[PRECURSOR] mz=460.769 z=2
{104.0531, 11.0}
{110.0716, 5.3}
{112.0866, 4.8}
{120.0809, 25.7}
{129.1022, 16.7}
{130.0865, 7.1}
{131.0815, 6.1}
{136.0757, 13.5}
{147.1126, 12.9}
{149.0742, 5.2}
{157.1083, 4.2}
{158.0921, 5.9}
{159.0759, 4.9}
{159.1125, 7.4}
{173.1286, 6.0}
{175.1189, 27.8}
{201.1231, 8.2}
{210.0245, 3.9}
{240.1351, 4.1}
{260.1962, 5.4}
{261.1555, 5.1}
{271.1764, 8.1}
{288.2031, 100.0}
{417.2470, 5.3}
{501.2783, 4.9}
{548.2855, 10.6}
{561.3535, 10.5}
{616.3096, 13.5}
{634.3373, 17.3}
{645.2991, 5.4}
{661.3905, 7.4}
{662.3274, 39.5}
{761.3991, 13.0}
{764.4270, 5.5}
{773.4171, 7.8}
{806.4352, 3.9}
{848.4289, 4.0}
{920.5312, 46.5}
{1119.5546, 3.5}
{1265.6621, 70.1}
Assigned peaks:
- y2, 288.20
- precursor, 920.53
- y1, 175.12
- b5-NH3, 616.31
- imm(Y), 136.08
- y2-NH3, 271.18
- y1-NH3, 158.09
- y6, 764.43
- b4-NH3, 501.28
- imm(R-NH3), 112.09
- y1-H2O, 157.11
Suggested sequence: RYVVDLR 0.95
PTMs: none | Formula: C41H69N13O11 | Monoisotopic mass: 919.5240 Da | Share of listed intensity explained: 41% | Backbone bonds with an ion: 3 of 6 | Observed mass: 919.523 Da | Order not fixed by the main ion series: Y2-D5

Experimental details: Digestion: trypsin. Where isotope peaks gave a fragment's charge, it was converted to its singly charged m/z.